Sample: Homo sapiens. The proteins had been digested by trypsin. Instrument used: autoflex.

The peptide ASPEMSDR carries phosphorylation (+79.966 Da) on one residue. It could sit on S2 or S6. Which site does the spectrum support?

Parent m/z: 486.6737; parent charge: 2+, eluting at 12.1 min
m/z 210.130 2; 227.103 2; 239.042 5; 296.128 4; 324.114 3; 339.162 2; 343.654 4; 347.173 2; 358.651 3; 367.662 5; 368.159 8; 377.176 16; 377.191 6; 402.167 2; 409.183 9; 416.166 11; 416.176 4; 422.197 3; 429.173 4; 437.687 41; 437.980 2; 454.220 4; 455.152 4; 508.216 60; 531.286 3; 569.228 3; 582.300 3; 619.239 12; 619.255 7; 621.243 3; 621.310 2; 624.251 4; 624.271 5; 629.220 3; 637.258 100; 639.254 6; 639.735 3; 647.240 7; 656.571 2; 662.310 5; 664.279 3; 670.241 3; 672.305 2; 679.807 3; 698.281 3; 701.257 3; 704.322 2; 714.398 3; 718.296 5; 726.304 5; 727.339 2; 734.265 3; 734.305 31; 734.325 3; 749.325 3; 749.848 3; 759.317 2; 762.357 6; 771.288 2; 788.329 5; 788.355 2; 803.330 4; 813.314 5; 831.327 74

The modification must be on S2, not on S6, to fit y4 at 508.216, y5 at 637.258 and y6 at 734.305. The peptide is AS[Phospho]PEMSDR; the site is S2.

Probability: 0.98
Explained peaks:
y3	377.176
y4	508.216
y5	637.258
y6	734.305
y6²⁺	367.662
b2	239.042
y6-H2O²⁺	358.651
y7-H3PO4	803.330
y7-H3PO4²⁺	402.167
p-H3PO4²⁺	437.687
internal PE	227.103